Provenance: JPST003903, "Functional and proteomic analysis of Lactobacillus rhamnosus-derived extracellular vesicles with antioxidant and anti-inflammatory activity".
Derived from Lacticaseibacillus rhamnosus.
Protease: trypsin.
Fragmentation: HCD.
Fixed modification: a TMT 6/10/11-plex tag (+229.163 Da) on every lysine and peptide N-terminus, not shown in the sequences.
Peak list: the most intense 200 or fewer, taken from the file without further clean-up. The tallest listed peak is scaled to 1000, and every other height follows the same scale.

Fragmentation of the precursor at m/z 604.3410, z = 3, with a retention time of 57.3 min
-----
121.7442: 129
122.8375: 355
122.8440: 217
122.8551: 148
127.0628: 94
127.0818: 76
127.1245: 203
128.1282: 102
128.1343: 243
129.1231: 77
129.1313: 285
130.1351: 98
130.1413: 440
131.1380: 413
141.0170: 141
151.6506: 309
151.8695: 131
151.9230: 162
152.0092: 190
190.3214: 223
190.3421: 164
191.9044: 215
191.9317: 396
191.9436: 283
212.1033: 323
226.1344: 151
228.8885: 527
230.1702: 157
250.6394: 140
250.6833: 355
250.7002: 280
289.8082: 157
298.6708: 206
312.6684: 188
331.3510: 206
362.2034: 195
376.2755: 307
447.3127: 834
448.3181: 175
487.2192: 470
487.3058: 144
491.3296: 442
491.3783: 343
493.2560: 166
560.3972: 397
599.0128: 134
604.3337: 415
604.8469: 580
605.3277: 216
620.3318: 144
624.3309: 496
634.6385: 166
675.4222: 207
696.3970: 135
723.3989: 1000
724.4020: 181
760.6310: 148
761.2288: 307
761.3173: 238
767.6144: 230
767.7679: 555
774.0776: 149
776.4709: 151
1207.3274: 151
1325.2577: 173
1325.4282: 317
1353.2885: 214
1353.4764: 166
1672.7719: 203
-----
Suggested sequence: HEQVPNTTDLAK (99%)
Mods: only the fixed ones
Calculated monoisotopic mass: 1809.9991 Da
Share of listed intensity explained: 34%
Backbone bonds with an ion: 7 of 11
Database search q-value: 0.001
Precursor neutral mass: 1810.001 Da
Residues whose order the peaks leave open: H1-Q3, P5-T7
Annotation: 376.28: y1, 447.31: y2, 560.40: y3, 675.42: y4, 776.47: y5, 624.33: b3, 312.67: b3++, 723.40: b4, 362.20: b4++, 230.17: cleaved tag, 127.12: tag reporter, 128.13: tag reporter, 128.13: tag reporter, 129.13: tag reporter, 130.14: tag reporter, 130.14: tag reporter, 131.14: tag reporter, 448.32: y2 iso1, 724.40: b4 iso1